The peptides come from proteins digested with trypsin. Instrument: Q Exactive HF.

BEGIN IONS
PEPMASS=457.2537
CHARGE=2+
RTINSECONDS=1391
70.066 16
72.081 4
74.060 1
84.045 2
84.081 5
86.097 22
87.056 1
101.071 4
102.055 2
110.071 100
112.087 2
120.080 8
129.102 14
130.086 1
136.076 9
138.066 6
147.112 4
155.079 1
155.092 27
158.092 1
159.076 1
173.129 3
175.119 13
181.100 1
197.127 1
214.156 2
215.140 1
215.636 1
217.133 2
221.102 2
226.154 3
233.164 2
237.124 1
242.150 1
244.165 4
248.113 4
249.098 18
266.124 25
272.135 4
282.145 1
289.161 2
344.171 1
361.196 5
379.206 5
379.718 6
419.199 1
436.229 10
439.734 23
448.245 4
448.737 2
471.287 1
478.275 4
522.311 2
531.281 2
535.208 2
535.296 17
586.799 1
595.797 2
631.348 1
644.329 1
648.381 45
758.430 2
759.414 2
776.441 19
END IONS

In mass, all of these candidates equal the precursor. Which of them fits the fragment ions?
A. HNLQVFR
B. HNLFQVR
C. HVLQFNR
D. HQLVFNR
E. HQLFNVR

The answer is D.

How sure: 99%
Assigned peaks: immonium V 72.081, immonium Q-NH3 84.045, immonium L/I 86.097, immonium N 87.056, immonium Q 101.071, immonium H 110.071, immonium R-NH3 112.087, immonium F 120.080, y(1)-NH3 158.092, y(1) 175.119, internal-QL-CO 214.156, internal-QL 242.150, b(2)-H2O 248.113, b(2)-NH3 249.098, b(2) 266.124, y(2)-NH3 272.135, y(2) 289.161, b(3)-H2O 361.196, b(3) 379.206, y(3)-NH3 419.199, y(3) 436.229, precursor-H2O^2 448.245, precursor-NH3^2 448.737, b(4) 478.275, y(4) 535.296, y(5)-NH3 631.348, y(5) 648.381, y(6)-NH3 759.414, y(6) 776.441